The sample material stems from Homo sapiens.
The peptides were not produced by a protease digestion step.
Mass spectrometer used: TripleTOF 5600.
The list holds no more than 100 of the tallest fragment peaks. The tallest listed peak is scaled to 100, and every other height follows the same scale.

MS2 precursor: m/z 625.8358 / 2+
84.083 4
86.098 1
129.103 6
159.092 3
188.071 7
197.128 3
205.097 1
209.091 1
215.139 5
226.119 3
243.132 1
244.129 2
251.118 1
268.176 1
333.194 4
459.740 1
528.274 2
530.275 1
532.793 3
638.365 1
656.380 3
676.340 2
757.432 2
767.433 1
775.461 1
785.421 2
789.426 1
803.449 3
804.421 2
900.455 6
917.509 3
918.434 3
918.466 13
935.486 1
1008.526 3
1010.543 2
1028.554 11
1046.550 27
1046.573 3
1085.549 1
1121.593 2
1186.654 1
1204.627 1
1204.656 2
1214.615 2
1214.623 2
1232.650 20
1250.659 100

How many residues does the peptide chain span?
It contains 9 residues.

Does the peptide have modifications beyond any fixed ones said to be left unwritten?
Negative.

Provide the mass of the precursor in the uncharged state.
1249.657 Da; that is (m/z − 1.00728) times 2.

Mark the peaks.
precursor at 1250.659, b7 at 918.466, b8-H2O at 1028.554, b7-H2O at 900.455, a2 at 215.139, y2 at 333.194, immonium W at 159.092, b5 at 656.380, y7 at 1008.526, b8 at 1046.573, b6 at 803.449, y8 at 1121.593, b6-H2O at 785.421, b4 at 528.274, b2 at 243.132, b5-H2O at 638.365, y1 at 205.097, b7++ at 459.740, immonium L/I at 86.098

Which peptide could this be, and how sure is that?
EIERKFDKW
Confidence in the match: 99%

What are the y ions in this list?
y1, y2, y7 and y8.

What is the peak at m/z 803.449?
m/z 803.449, ion b6, the first 6 residues (EIERKF), charge 1+.